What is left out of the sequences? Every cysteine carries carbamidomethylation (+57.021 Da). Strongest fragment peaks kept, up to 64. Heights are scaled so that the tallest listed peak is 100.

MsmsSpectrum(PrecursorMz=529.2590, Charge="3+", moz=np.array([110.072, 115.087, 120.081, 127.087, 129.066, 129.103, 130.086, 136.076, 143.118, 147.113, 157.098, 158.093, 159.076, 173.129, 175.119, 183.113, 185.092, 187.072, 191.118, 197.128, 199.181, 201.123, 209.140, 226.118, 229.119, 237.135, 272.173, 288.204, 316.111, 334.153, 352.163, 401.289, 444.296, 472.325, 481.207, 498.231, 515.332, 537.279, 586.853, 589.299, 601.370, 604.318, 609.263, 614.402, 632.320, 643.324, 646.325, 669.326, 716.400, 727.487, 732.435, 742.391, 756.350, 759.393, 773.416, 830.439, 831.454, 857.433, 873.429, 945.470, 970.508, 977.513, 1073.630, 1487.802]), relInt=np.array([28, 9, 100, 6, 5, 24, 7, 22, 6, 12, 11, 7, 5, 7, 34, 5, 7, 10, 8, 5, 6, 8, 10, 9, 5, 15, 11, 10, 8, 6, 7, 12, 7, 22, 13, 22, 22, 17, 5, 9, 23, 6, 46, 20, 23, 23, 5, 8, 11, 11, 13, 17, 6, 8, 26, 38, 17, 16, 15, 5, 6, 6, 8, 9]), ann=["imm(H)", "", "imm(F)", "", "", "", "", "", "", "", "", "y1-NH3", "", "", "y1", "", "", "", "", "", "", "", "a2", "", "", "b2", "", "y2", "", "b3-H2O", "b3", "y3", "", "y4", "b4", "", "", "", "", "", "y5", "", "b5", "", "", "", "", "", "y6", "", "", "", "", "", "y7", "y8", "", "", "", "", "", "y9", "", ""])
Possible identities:
- HVDEQFGGDEALLR [0.99]
Explained intensity: 46%; Bonds covered: 12 of 13; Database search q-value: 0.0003; Measured neutral mass: 1584.755 Da; Residues the ladder does not order: H1-V2

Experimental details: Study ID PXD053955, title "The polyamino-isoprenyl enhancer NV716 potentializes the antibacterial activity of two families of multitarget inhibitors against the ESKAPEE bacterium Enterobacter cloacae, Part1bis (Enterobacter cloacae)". Species: Enterobacter cloacae. Recorded for this sample: strain: ATCC 23355; material: cell lysate; extract: streptavidin enrichment of click-labelled proteins. The protein sample was treated with trypsin for digestion. The data come from Q Exactive Plus. The peak lists were processed by MaxQuant, which moves fragments of known charge to their 1+ m/z.